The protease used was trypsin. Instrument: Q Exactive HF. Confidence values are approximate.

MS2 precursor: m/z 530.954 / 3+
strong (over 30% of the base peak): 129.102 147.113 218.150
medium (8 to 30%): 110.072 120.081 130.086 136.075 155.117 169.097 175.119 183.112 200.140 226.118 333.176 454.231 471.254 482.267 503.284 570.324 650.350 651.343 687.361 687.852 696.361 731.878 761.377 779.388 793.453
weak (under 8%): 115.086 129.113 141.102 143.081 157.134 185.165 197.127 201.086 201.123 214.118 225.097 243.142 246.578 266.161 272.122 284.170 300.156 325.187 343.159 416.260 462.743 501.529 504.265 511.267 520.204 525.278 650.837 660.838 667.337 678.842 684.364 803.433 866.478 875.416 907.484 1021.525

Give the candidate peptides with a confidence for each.
KAAAEVNKEFGLDAK
Confidence: 0.99

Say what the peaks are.
ion	m/z
y1-H2O	129.10
y2	218.15
y1	147.11
y6	650.35
imm(F)	120.08
y1-NH3	130.09
y7	779.39
y14²⁺	731.88
b5	471.25
y5	503.28
b2	200.14
y13²⁺	696.36
y3	333.18
b13²⁺	687.36
b6	570.32
y13-NH3²⁺	687.85
b5-NH3	454.23
b2-NH3	183.11
y7-H2O	761.38
y9	1021.53
p-NH3³⁺	525.28
y8	907.48
int(AA)	143.08
int(AAE)	272.12
y12²⁺	660.84
b7	684.36
b9-NH3²⁺	462.74
int(VN)	214.12
y2-NH3	201.12
b7-NH3	667.34
int(EVN)	343.16
y5-H2O²⁺	243.14
b4-NH3	325.19
int(AE)	201.09
int(AA-CO)	115.09
int(AEV)	300.16
y9²⁺	511.27
b13-NH3²⁺	678.84